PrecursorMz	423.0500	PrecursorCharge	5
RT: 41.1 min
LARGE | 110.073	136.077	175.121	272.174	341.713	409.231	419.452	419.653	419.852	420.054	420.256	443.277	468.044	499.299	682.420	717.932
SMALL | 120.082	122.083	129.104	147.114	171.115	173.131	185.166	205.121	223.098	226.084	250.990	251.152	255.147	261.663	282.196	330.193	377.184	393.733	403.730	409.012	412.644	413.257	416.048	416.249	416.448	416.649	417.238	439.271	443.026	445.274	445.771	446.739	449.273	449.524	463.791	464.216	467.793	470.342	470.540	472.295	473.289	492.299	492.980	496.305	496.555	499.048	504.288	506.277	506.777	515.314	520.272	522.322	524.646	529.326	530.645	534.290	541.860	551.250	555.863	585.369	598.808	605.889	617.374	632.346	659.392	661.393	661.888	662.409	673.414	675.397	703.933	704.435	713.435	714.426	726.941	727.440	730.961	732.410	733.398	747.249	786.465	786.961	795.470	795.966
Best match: ENVHRHALRLLIHLHPR (prob. 0.90)
Share of listed intensity explained: 54%; Bonds covered: 7 of 16; Protein's organism: Homo sapiens; Observed mass: 2110.214 Da
Assigned peaks:
110.073	immonium H
175.121	y1
205.121	y3^2+
226.084	b2-H2O
251.152	internal IH
255.147	y2-NH3
261.663	y4^2+
272.174	y2
330.193	y5^2+
409.231	y3
419.452	p-H2O^5+
419.653	p-NH3^5+
419.852	p-NH3^5+ M+1
420.054	p-NH3^5+ M+2
420.256	p-NH3^5+ M+3
443.277	y7^2+
522.322	y4
530.645	b13^3+
659.392	y5
661.393	y16^3+
661.888	b11-NH3^2+
717.932	b12-H2O^2+
726.941	b12^2+
727.440	b12^2+ M+1
786.465	b13-H2O^2+
786.961	b13-NH3^2+
795.470	b13^2+
795.966	b13^2+ M+1

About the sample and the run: The sample comes from Homo sapiens. Enzymatic digestion was performed using trypsin. Fragmentation was done with HCD.